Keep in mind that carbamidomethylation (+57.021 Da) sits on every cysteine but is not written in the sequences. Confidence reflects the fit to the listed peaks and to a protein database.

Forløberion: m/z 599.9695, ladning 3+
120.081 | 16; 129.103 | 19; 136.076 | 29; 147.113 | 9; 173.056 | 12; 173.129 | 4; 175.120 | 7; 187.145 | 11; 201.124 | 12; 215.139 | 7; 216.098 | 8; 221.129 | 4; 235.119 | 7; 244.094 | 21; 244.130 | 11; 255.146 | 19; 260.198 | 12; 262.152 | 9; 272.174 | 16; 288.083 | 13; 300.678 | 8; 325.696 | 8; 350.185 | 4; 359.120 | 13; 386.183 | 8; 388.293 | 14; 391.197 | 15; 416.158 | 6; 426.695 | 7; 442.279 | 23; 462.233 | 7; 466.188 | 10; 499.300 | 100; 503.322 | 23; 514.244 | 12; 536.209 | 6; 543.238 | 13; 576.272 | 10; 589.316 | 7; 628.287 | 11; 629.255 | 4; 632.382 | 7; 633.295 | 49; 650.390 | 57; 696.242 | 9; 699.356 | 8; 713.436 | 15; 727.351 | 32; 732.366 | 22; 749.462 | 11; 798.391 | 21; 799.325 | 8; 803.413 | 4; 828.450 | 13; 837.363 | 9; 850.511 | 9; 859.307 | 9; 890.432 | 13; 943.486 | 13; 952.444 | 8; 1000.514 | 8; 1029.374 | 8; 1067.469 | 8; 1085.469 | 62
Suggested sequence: TFHQGGVAGDDITGGLPR
Reliability: confident, 99%
Runners-up: none in contention
PTMs: none | Elemental formula: C77H120N24O26 | Calculated mass: 1796.8806 Da | Error: +3.4 ppm | Cleavages seen: 12 of 17 | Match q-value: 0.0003 | Precursor neutral mass: 1796.887 Da | Residues the ladder does not order: T1-H3, G15-L16
Assigned peaks: y1 (175.120) | y2 (272.174) | y4 (442.279) | y5 (499.300) | y6(2+) (300.678) | y7 (713.436) | y9 (943.486) | y10 (1000.514) | b3 (386.183) | b4 (514.244) | b6 (628.287) | b7 (727.351) | b8 (798.391) | b11 (1085.469) | b11(2+) (543.238) | y2-NH3 (255.146) | b11-H2O (1067.469) | a2 (221.129) | a7 (699.356) | GD internal (173.056) | IT-CO internal (187.145) | IT internal (215.139) | TGG internal (216.098) | AGD internal (244.094) | GDD internal (288.083) | AGDD internal (359.120) | imm. F (120.081)

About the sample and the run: For digestion, trypsin was used. Fragmentation by HCD; spectra measured on Q Exactive.